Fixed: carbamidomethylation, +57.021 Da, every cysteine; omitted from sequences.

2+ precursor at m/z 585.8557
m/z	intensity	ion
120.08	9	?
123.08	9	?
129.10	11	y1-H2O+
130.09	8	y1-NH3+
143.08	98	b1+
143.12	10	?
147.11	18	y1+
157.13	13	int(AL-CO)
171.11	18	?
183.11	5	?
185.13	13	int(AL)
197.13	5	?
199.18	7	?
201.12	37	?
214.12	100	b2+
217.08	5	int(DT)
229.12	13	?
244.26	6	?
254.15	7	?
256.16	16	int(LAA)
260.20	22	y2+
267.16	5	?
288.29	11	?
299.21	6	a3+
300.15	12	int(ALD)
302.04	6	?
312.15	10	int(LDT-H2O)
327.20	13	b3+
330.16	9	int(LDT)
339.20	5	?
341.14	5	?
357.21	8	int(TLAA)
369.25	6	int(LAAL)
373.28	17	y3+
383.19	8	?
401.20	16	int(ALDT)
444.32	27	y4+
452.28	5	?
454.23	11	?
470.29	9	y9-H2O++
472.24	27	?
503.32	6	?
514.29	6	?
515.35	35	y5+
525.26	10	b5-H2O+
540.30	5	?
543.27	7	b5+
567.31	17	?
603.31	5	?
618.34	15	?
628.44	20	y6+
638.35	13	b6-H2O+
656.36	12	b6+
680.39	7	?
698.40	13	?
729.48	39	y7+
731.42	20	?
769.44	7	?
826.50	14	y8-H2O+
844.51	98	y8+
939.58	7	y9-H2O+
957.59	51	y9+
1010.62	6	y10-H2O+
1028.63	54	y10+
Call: [Carbamyl]-VALDTLAALLK, 0.99
Modified residues: carbamylation on the N-terminus; Error: -4.4 ppm; Share of listed intensity explained: 72%; Bond coverage: 10 of 10; From protein: Cytosolic carboxypeptidase 1 (AGTPBP1, Q9UPW5); Taxon: Homo sapiens; Observed mass: 1169.697 Da; Stretches of unproven order: none
Likely interfering peptide: DIFGLGPVLLLDATALK/3 at m/z 586.01, with b2+ 229.12, y5+ 503.32, b6+ 603.31, y6+ 618.34, y7+ 731.42

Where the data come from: Organism: Homo sapiens. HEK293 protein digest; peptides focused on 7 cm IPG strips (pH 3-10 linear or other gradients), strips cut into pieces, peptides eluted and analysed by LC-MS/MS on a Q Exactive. The sample: run type: fraction series; strain: HEK293; material: cells; dose: 1 mg peptide; fraction: 01. Digest: trypsin. Fragmentation was done with HCD.